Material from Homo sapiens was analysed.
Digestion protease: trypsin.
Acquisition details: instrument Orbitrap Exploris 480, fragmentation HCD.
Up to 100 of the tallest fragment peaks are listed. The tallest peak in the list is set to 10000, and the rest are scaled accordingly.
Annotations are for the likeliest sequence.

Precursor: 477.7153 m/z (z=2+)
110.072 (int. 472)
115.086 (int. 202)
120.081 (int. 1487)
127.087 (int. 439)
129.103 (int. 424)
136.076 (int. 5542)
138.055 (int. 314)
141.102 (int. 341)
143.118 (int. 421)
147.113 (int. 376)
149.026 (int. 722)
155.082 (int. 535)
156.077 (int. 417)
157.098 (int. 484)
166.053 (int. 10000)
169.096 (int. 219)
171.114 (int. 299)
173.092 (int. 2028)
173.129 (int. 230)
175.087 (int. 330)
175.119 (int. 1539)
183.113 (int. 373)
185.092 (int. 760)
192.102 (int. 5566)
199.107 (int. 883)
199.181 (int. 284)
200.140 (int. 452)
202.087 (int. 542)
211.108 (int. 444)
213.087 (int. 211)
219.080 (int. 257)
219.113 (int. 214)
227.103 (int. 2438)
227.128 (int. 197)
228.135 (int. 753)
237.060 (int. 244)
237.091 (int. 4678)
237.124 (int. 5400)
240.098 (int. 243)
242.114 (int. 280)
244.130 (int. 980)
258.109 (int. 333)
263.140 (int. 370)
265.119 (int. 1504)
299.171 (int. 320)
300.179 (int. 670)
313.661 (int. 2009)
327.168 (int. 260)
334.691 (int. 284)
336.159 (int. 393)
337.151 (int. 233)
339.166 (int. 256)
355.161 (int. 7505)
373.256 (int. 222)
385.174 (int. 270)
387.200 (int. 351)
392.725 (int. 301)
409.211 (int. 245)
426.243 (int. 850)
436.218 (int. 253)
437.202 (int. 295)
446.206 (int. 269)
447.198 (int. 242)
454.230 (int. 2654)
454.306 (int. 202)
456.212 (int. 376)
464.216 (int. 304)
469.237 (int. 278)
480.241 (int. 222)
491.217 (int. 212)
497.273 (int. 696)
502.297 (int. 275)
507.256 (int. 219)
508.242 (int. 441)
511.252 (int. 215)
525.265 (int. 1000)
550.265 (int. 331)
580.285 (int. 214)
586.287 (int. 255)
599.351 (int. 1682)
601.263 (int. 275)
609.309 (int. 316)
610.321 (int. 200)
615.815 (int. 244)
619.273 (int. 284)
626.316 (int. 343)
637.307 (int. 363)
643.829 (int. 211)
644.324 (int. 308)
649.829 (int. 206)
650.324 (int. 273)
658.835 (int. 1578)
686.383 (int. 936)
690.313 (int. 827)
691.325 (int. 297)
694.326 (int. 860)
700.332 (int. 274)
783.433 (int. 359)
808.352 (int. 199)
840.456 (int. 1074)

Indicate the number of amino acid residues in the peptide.
The peptide has 8 residues.

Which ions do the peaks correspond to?
166.053 = y1 | 237.091 = y2 | 336.159 = y3 | 464.216 = y4 | 690.313 = y6 | 265.119 = b2 | 491.217 = b4 | 619.273 = b5 | 173.092 = y2-CH4SO | 219.080 = y2-H2O | 446.206 = y4-H2O | 626.316 = y6-CH4SO | 601.263 = b5-H2O | 700.332 = b6-H2O | 237.124 = a2 | 299.171 = internal QVA | 337.151 = internal PEQ-H2O | 355.161 = internal PEQ | 454.230 = internal PEQV | 456.212 = internal TPEQ | 525.265 = internal PEQVA | 136.076 = imm Y

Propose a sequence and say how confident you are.
YTPEQVAM[Oxidation]
Match confidence: near certain
Runners-up: none close

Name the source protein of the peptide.
Fructose-bisphosphate aldolase B (ALDOB, P05062), residues 244 to 251.

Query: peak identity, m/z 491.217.
The peak at m/z 491.217 comes from b4, that is, the first 4 residues (YTPE), charge 1+.

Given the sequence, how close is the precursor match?
Taking 477.7155 as the calculated m/z, the error equals -0.4 ppm.